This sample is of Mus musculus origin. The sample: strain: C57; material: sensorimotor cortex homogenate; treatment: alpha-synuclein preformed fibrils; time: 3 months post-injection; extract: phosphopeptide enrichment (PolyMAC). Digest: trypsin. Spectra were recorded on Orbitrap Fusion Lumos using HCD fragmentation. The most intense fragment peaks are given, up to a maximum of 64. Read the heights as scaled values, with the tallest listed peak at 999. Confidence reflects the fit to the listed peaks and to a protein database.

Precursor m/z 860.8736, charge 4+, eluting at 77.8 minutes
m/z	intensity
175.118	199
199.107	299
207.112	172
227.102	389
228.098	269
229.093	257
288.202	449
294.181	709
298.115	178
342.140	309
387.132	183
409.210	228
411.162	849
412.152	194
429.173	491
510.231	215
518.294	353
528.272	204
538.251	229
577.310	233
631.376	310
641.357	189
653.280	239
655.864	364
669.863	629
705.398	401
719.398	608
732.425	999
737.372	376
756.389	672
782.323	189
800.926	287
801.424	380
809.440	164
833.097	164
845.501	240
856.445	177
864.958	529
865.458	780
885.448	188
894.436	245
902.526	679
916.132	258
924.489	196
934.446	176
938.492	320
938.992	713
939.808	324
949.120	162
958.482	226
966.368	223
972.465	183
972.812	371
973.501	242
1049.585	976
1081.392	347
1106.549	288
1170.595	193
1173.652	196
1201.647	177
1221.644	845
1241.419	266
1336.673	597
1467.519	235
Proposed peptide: IREEIDKFGIHVYQFPEC[Carbamidomethyl]DS[Phospho]DEDEDFK (confidence 0.99)
Formula: C148H215N36O55PS
Monoisotopic mass: 3439.4592 Da
Precursor mass error: +1.8 ppm
Intensity explained: 37%
Bond coverage: 14 of 26
Stretches of unproven order: I1-E4, K7-I10, P16-D21, F26-K27
Peaks accounted for: y2 at 294.181; int(PEC[Carbamidomethyl]) at 387.132; y3 at 409.210; b4 at 528.272; y4 at 538.251; b5 at 641.357; y5 at 653.280; b11++ at 669.863; b12++ at 719.398; b6 at 756.389; y6 at 782.323; b13++ at 800.926; b13++ M+1 at 801.424; b14-NH3++ at 856.445; b14++ at 864.958; b14++ M+1 at 865.458; b15++ at 938.492; b15++ M+1 at 938.992; y8-H3PO4 at 966.368; y9-H3PO4 at 1081.392; b10 at 1201.647; y10-H3PO4 at 1241.419; y12-H3PO4 at 1467.519